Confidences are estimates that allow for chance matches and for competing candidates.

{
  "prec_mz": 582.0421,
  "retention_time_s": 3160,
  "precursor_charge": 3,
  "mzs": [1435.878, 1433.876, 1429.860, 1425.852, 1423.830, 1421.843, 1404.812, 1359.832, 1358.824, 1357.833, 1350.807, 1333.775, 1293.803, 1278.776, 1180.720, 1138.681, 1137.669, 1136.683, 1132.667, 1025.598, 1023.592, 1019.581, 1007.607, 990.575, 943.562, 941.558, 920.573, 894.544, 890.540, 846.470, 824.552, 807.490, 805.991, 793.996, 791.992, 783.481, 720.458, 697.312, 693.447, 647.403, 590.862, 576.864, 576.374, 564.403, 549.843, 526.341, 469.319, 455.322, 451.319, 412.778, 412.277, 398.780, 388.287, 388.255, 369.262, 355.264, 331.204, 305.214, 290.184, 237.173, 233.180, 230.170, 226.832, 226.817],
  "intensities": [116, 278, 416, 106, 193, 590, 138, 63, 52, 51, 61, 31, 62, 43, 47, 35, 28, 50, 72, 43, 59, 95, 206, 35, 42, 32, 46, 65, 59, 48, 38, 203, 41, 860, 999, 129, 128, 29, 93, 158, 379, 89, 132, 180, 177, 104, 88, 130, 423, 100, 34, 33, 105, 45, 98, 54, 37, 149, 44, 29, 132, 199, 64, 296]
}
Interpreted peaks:
| m/z | ion |
|---|---|
| 451.319 | y1 +K[+304.2071] |
| 564.403 | y2 +I |
| 693.447 | y3 +E |
| 807.490 | y4 +N |
| 920.573 | y5 +L |
| 1007.607 | y6 +S |
| 369.262 | b1++ +[+304.2071]-K[+304.2071] |
| 824.552 | b2 +S |
| 412.778 | b2++ |
| 469.319 | b3++ +L |
| 526.341 | b4++ +N |
| 1180.720 | b5 +E |
| 590.862 | b5++ |
| 1293.803 | b6 +I |
| 647.403 | b6++ |
| 990.575 | y6-NH3 |
| 305.214 | whole tag |
Best match: [+304.2071]-K[+304.2071]SLNEIK[+304.2071]
How sure: near certain
Next best: -
Elemental formula: C60[13C]21H141N13[15N]6O21; Precursor mass error: -1.8 ppm; Cleavages seen: 6 of 6; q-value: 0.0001; Protein match: DNA-directed RNA polymerase subunit alpha (rpoA, Q6MJ36); Location: 302-308; Protein's organism: Bdellovibrio bacteriovorus; Measured neutral mass: 1743.104 Da

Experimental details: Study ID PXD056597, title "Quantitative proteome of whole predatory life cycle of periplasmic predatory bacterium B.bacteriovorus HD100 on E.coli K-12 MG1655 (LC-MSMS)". The biological material was derived from Bdellovibrio bacteriovorus HD100. The sample: strain: HD100 and K-12 MG1655; material: cell pellet; genotype: wild type; medium: Ca/HEPES buffer. Cleaved with trypsin. The mass spectrometer used for acquisition was Orbitrap Fusion Lumos.